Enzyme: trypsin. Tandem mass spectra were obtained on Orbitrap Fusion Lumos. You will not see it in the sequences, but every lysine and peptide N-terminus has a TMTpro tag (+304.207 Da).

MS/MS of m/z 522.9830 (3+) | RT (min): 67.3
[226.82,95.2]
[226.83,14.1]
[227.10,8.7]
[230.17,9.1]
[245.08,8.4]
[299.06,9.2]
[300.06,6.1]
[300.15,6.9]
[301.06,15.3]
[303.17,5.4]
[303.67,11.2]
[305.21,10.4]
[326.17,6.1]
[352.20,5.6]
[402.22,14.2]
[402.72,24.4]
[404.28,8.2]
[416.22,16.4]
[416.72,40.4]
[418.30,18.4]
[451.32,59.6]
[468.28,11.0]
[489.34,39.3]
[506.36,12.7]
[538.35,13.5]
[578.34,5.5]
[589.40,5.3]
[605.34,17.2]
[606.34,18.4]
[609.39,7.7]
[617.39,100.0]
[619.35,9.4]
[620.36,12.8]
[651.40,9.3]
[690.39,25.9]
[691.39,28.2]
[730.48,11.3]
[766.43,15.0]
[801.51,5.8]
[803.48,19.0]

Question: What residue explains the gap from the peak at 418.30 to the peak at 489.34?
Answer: For a gap of 71.04, the match is alanine (A), with residue mass 71.04.

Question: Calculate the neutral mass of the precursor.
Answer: 1565.927 Da [(m/z − 1.00728) × 3].

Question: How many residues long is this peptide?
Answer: 9 residues in total.

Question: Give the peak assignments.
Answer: y_1 at 451.32, y_3 at 651.40, y_4 at 766.43, b_1 at 418.30, b_2 at 489.34, b_3 at 617.39, b_4 at 730.48, b_5 at 801.51, a_3 at 589.40, internal LAD at 300.15, tag ion at 305.21

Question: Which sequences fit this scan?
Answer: LAQLADEAK - 0.99

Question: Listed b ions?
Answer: b1, b2, b3, b4 and b5.

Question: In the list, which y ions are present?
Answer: y1, y3 and y4.

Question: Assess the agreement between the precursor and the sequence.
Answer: Taking 522.9831 as the calculated m/z, the error equals -0.1 ppm.